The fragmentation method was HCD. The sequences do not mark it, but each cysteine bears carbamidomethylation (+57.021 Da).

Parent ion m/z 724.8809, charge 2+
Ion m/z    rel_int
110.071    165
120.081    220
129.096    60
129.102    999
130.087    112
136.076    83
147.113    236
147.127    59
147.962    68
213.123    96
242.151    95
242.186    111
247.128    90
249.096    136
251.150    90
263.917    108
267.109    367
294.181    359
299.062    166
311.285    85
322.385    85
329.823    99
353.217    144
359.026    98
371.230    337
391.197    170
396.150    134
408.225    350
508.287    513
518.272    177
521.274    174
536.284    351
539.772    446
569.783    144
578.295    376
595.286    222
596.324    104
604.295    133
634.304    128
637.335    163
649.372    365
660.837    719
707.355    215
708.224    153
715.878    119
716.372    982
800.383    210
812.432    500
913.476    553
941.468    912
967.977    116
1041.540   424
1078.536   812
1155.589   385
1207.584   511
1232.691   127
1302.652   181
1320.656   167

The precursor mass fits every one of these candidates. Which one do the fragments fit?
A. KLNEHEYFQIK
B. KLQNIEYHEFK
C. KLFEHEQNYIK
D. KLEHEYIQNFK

It is D, KLEHEYIQNFK. A count of matched b and y ions gives 8 for A, 10 for B, 8 for C and 24 for D.

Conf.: 99%
Assignments: 147.113 y1 | 294.181 y2 | 408.225 y3 | 536.284 y4 | 649.372 y5 | 812.432 y6 | 941.468 y7 | 1078.536 y8 | 539.772 y8++ | 1207.584 y9 | 604.295 y9++ | 1320.656 y10 | 660.837 y10++ | 242.186 b2 | 371.230 b3 | 508.287 b4 | 637.335 b5 | 800.383 b6 | 913.476 b7 | 1041.540 b8 | 521.274 b8++ | 1155.589 b9 | 578.295 b9++ | 1302.652 b10 | 129.102 y1-H2O | 130.087 y1-NH3 | 391.197 y3-NH3 | 518.272 y4-H2O | 595.286 y9-H2O++ | 353.217 b3-H2O | 569.783 b9-NH3++ | 715.878 parent-H2O++ | 716.372 parent-NH3++ | 242.151 internal-IQ | 267.109 internal-EH | 396.150 internal-EHE | 110.071 imm. H | 120.081 imm. F | 136.076 imm. Y